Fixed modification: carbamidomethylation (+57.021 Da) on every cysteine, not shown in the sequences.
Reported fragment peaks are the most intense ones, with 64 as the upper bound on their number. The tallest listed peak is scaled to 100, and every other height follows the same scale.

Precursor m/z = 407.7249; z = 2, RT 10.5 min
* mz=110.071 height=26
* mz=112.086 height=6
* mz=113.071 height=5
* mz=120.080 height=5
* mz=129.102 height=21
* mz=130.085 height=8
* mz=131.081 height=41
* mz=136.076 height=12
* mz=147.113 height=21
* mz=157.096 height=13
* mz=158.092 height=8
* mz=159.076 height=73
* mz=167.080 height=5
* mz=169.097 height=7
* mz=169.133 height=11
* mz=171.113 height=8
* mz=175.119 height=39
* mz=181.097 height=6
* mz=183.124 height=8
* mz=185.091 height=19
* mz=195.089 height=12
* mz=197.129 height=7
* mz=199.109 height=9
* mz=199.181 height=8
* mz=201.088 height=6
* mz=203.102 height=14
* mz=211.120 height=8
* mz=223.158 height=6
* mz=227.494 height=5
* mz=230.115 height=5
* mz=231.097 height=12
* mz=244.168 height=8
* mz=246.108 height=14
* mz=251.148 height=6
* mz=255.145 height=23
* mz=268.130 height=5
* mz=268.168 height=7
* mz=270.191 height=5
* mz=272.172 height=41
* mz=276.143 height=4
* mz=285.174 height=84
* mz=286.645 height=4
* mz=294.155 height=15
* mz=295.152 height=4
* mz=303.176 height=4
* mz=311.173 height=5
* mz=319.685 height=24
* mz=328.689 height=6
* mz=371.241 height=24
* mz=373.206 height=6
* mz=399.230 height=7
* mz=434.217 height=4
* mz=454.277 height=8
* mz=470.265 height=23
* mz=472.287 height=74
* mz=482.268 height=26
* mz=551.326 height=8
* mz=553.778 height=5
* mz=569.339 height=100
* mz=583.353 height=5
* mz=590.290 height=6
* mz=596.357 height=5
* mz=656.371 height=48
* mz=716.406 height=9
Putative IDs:
1. SASPTVPR: firm, 99%
Molecular formula: C34H59N11O12
Error: +1.0 ppm
Intensity explained: 67%
Peak assignments: 175.12 [y1] | 272.17 [y2] | 371.24 [y3] | 472.29 [y4] | 569.34 [y5] | 285.17 [y5²⁺] | 656.37 [y6] | 328.69 [y6²⁺] | 159.08 [b2] | 246.11 [b3] | 158.09 [y1-NH3] | 255.15 [y2-NH3] | 454.28 [y4-H2O] | 551.33 [y5-H2O] | 319.69 [y6-H2O²⁺] | 131.08 [a2] | 157.10 [int SP-CO] | 167.08 [int SP-H2O] | 169.13 [int VP-CO] | 171.11 [int PT-CO] | 181.10 [int PT-H2O] | 185.09 [int SP] | 197.13 [int VP] | 199.11 [int PT] | 112.09 [imm. R-NH3]

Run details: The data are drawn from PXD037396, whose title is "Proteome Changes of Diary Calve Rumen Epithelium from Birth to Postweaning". The sample was prepared from Bos taurus. Recorded for this sample: strain: Holstein; material: rumen epithelium. The proteins underwent trypsin digestion. Spectra were recorded on Q Exactive HF using HCD fragmentation.